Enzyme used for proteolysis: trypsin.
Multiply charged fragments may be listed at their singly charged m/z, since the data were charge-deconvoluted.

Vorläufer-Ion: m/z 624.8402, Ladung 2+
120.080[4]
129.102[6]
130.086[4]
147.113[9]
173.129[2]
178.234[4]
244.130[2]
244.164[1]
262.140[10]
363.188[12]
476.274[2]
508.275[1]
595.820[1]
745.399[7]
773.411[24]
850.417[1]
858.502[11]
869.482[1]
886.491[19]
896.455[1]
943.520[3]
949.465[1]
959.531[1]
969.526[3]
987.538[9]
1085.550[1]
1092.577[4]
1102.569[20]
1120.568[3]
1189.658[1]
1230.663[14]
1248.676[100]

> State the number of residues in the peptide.
10 residues.

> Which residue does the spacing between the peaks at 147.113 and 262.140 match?
A residue mass of 115.027, that of aspartate (D), matches the observed gap of 115.027.

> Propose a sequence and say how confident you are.
RPVSWFLTDK (0.99)

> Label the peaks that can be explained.
120.080  immonium F
129.102  y1-H2O
130.086  y1-NH3
147.113  y1
244.130  y2-H2O
262.140  y2
363.188  y3
476.274  y4
773.411  b6
858.502  a7
869.482  b7-NH3
886.491  b7
896.455  y7
969.526  b8-H2O
987.538  b8
1085.550  b9-NH3
1092.577  y9
1102.569  b9
1248.676  p

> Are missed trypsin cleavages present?
The peptide contains none.

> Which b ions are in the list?
b6, b7, b8 and b9.

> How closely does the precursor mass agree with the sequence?
We calculate m/z 624.8404, so the error is -0.3 ppm.